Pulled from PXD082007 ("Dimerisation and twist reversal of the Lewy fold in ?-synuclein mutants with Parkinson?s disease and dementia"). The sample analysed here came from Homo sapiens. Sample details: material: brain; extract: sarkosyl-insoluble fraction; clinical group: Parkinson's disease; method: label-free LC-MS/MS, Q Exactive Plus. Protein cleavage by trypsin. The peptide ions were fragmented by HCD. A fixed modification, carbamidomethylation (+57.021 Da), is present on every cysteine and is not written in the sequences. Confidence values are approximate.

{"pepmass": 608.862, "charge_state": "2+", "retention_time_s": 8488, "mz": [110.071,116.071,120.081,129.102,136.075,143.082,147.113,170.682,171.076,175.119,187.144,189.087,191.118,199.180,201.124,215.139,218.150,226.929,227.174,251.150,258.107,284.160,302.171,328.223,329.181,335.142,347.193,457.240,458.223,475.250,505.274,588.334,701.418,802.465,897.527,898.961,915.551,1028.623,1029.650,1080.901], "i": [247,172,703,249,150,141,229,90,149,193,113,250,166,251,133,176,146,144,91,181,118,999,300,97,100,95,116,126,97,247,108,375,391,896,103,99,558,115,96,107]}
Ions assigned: 147.113 [y1], 218.150 [y2], 347.193 [y3], 475.250 [y4], 588.334 [y5], 701.418 [y6], 802.465 [y7], 915.551 [y8], 189.087 [b2], 302.171 [b3], 129.102 [y1-H2O], 201.124 [y2-NH3], 329.181 [y3-H2O], 457.240 [y4-H2O], 458.223 [y4-NH3], 171.076 [b2-H2O], 284.160 [b3-H2O], 187.144 [int. TI-CO], 199.180 [int. IL-CO], 215.139 [int. TI], 227.174 [int. IL], 258.107 [int. QE], 328.223 [int. TIL]
Hits:
#1 STILTLIQEAK, 0.99
Mods: none
Theoretical neutral mass: 1215.7075 Da
Cleavages seen: 9 of 10
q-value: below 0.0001